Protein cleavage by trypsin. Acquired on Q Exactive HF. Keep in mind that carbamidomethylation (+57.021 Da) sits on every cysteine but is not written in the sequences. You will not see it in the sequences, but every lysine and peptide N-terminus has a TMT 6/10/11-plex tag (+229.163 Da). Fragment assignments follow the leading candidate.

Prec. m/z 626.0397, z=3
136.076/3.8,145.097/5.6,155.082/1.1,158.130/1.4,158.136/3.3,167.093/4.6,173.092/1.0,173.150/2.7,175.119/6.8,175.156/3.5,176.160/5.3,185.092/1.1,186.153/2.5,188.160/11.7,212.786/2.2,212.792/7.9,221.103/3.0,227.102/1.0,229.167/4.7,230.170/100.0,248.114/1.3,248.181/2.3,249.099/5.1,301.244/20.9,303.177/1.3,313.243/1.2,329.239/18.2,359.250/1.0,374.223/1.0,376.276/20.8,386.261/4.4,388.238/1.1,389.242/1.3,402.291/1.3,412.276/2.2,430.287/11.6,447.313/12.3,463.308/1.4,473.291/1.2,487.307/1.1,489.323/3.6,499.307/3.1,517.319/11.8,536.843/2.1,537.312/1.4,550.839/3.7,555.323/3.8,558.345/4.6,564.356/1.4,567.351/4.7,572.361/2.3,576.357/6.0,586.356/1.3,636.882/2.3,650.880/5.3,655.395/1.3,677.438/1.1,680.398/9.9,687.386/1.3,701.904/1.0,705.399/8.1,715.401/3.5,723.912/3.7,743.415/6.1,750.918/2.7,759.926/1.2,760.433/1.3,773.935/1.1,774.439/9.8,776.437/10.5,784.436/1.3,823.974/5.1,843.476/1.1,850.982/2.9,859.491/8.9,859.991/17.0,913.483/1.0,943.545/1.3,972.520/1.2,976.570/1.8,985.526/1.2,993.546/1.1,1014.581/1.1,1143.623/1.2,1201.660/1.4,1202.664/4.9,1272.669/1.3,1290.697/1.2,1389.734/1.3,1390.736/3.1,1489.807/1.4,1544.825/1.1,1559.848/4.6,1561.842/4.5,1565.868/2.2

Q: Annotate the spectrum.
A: 376.276 [y1], 447.313 [y2], 576.357 [y3], 705.399 [y4], 776.437 [y5], 567.351 [y6++], 680.398 [y8++], 723.912 [y9++], 774.439 [y10++], 329.239 [b1], 430.287 [b2], 517.319 [b3], 743.415 [b5], 550.839 [b6++], 586.356 [b7++], 650.880 [b8++], 715.401 [b9++], 750.918 [b10++], 359.250 [y1-NH3], 558.345 [y3-H2O], 687.386 [y4-H2O], 412.276 [b2-H2O], 499.307 [b3-H2O], 301.244 [a1], 402.291 [a2], 489.323 [a3], 655.395 [int. PEKA], 784.436 [int. PEKAE], 913.483 [int. PEKAEE], 230.170 [tag ion]

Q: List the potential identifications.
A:
- VTSPEKAEEAK (99%)

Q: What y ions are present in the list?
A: y1, y2, y3, y4, y5, y6, y8, y9 and y10.

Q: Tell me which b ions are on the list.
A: b1, b2, b3, b5, b6, b7, b8, b9 and b10.

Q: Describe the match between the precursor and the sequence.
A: The calculated m/z equals 626.0380; accordingly, the error equals +2.7 ppm.

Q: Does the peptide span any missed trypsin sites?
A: 1 in total, after K6.